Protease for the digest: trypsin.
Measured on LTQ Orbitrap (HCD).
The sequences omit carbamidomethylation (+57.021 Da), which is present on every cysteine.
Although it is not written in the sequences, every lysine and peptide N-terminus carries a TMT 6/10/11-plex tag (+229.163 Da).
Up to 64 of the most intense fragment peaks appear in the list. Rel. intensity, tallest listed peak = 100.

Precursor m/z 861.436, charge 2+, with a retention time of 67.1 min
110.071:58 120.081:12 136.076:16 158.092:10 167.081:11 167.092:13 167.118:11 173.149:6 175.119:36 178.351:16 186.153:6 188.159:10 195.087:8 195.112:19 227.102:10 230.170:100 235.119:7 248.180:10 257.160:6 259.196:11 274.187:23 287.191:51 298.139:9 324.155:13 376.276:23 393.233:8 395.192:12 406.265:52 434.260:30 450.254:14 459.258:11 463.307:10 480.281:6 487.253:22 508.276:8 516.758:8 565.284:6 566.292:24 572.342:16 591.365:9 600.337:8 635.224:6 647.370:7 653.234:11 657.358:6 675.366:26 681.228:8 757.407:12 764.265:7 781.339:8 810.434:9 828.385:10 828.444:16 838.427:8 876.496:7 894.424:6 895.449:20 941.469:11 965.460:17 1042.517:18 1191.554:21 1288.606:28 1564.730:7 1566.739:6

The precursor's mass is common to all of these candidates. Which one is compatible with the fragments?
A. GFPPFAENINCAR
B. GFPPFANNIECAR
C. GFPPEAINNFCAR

Answer: C
b and y ion matches: 5 for A, 5 for B and 10 for C.

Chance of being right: 99%
Fragment assignments:
mz,ion
175.119,y1+
781.339,y6+
894.424,y7+
965.460,y8+
1191.554,y10+
1288.606,y11+
287.191,b1+
434.260,b2+
757.407,b5+
828.444,b6+
158.092,y1-NH3+
810.434,b6-H2O+
259.196,a1+
406.265,a2+
298.139,internal PEA
324.155,internal PPE
395.192,internal PPEA
508.276,internal PPEAI
120.081,imm F
230.170,tag ion